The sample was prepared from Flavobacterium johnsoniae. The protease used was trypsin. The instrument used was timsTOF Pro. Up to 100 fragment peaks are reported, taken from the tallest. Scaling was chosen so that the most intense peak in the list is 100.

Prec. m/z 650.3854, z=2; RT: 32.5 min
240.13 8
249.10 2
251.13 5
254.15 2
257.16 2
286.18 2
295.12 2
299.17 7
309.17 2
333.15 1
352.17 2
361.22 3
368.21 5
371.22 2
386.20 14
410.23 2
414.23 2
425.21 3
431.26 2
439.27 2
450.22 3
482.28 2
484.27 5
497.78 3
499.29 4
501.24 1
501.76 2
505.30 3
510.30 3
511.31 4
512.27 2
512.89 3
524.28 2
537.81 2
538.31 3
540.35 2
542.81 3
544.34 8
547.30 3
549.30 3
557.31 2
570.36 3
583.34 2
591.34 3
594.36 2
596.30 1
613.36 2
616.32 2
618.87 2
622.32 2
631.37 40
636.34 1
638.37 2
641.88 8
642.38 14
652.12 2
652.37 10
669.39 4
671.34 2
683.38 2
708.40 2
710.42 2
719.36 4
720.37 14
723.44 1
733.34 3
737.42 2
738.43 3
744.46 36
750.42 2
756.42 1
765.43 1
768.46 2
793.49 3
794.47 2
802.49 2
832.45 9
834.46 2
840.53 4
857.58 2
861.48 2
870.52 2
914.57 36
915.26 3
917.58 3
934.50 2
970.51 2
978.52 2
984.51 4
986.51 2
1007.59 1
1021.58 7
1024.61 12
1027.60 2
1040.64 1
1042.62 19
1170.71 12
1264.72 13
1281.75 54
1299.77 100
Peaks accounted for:
| m/z | ion |
|---|---|
| 431.26 | y4 |
| 544.34 | y5 |
| 631.37 | y6 |
| 744.46 | y7 |
| 914.57 | y9 |
| 1042.62 | y10 |
| 1170.71 | y11 |
| 386.20 | b3 |
| 669.39 | b6 |
| 756.42 | b7 |
| 414.23 | y4-NH3 |
| 613.36 | y6-H2O |
| 840.53 | y8-NH3 |
| 1024.61 | y10-H2O |
| 240.13 | b2-H2O |
| 425.21 | b4-H2O |
| 538.31 | b5-H2O |
| 652.37 | b6-NH3 |
| 738.43 | b7-H2O |
| 512.27 | b10-NH3++ |
| 641.88 | p-NH3++ |
| 1299.77 | p |
| 299.17 | int QGL |
Proposed peptide: EKQGLLSINGLK (99%)
Elemental formula: C57H102N16O18
Mass error: +0.3 ppm
Share of listed intensity explained: 55%
Backbone bonds with an ion: 7 of 11
From protein: Lon protease (lon, A5FG89)
Taxon: Flavobacterium johnsoniae
Neutral mass: 1298.756 Da
Stretches of unproven order: G4-L5, N9-K12